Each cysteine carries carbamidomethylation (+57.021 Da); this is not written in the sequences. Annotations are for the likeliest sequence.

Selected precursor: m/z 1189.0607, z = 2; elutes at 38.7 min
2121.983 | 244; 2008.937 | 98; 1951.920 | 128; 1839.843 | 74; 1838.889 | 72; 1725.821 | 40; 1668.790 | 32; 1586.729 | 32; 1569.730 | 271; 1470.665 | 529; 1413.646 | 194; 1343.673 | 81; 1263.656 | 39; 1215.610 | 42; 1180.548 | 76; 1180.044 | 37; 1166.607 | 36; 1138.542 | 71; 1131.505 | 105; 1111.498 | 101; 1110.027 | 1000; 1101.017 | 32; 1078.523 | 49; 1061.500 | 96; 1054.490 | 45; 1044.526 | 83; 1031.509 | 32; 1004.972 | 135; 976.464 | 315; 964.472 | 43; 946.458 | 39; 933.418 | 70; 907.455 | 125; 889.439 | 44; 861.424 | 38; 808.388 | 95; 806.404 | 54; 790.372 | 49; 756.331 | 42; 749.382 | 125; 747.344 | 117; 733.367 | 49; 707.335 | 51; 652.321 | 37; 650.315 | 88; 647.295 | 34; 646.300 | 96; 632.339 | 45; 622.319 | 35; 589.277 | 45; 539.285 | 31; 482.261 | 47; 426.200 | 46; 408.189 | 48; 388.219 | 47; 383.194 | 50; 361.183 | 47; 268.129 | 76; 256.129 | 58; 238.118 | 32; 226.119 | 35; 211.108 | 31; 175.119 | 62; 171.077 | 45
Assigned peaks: 171.077: P[Oxidation]G internal, 175.119: y1, 211.108: PP[Oxidation] internal, 226.119: PQ internal, 238.118: b3-H2O, 256.129: b3, 268.129: GPP[Oxidation] internal, 361.183: y3, 383.194: P[Oxidation]P[Oxidation]GV internal, 408.189: b5-H2O, 426.200: b5, 482.261: P[Oxidation]P[Oxidation]GVV internal, 539.285: P[Oxidation]P[Oxidation]GVVG internal, 589.277: y5, 646.300: y6, 707.335: y14^2+, 747.344: y7, 790.372: b9-H2O, 808.388: b9, 889.439: b10-H2O, 907.455: b10, 933.418: y9, 946.458: b11-H2O, 964.472: b11, 976.464: y20^2+, 1004.972: y21^2+, 1061.500: y22^2+, 1101.017: y23-H2O^2+, 1110.027: y23^2+, 1131.505: y11, 1138.542: y24^2+, 1180.044: p-H2O^2+, 1180.548: p-NH3^2+, 1343.673: b15, 1413.646: y14, 1470.665: y15, 1569.730: y16, 1668.790: y17, 1725.821: y18, 1838.889: y19, 1951.920: y20, 2008.937: y21, 2121.983: y22
Sequences that fit:
1. TGPP[Oxidation]GP[Oxidation]P[Oxidation]GVVGPQGPTGETGPMGER	highly likely
Modifications: oxidation on P4, oxidation on P6 and oxidation on P7
Chemical formula: C99H157N29O37S
Calculated monoisotopic mass: 2376.1016 Da
Mass error: +2.2 ppm
Matched intensity: 81%
Bonds covered: 19 of 24
Protein match: Collagen alpha-1(V) chain (COL5A1, P20908)
Location: 990-1014
Taxon: Homo sapiens
Precursor neutral mass: 2376.107 Da
Order not shown by the fragments: P12-G14, G17-E18, P21-M22, G23-E24

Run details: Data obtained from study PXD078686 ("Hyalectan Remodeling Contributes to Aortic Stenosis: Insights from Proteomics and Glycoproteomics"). In terms of species, the sample is from Homo sapiens. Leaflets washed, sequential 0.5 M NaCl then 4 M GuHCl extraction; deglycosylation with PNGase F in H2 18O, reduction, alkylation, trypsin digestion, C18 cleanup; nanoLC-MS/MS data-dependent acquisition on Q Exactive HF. Sample details: material: aortic valve leaflet; extract: 4 M guanidine hydrochloride extract (core matrisome), deglycosylated. The protease used was trypsin. Fragmentation by HCD; spectra measured on Q Exactive HF.